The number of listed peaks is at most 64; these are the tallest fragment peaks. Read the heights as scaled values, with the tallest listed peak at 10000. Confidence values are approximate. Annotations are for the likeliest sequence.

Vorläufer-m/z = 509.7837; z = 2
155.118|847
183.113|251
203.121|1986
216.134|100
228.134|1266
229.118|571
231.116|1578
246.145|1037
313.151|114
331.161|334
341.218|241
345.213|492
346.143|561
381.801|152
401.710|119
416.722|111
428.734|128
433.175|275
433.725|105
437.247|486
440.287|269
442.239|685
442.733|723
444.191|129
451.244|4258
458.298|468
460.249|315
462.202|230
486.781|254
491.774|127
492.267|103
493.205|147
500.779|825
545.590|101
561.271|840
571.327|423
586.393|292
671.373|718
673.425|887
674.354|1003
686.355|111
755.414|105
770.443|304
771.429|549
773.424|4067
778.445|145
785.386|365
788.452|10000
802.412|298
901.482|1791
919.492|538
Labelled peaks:
m/z 203.121: a2
m/z 216.134: internal SK
m/z 228.134: y2-H2O
m/z 229.118: y2-NH3
m/z 231.116: b2
m/z 246.145: y2
m/z 313.151: internal DSK-H2O
m/z 331.161: internal DSK
m/z 341.218: internal IVQ
m/z 345.213: y3
m/z 346.143: b3
m/z 433.175: b4
m/z 440.287: y4-H2O
m/z 442.239: b8-H2O^2
m/z 442.733: b8-NH3^2
m/z 451.244: b8^2
m/z 458.298: y4
m/z 460.249: y8^2
m/z 462.202: internal MDSK
m/z 500.779: precursor-H2O^2
m/z 561.271: b5
m/z 586.393: y5
m/z 673.425: y6
m/z 674.354: b6
m/z 755.414: b7-H2O
m/z 770.443: y7-H2O
m/z 771.429: y7-NH3
m/z 773.424: b7
m/z 788.452: y7
m/z 901.482: b8
m/z 919.492: y8
Top candidate: VMDSKIVQV
Estimated confidence: 99%
Close rivals: none close
Modifications: none
Formula: C44H79N11O14S
Monoisotopic mass: 1017.5529 Da
Error: -0.0 ppm
Explained intensity: 88%
Backbone bonds with an ion: 8 of 8
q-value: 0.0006
Stretches of unproven order: none

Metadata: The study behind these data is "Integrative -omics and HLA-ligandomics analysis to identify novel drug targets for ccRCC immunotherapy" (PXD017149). The sample was obtained from Homo sapiens. Peptides analyzed as is, no protease digest. Instrument used: LTQ Orbitrap. Fragmentation used: CID.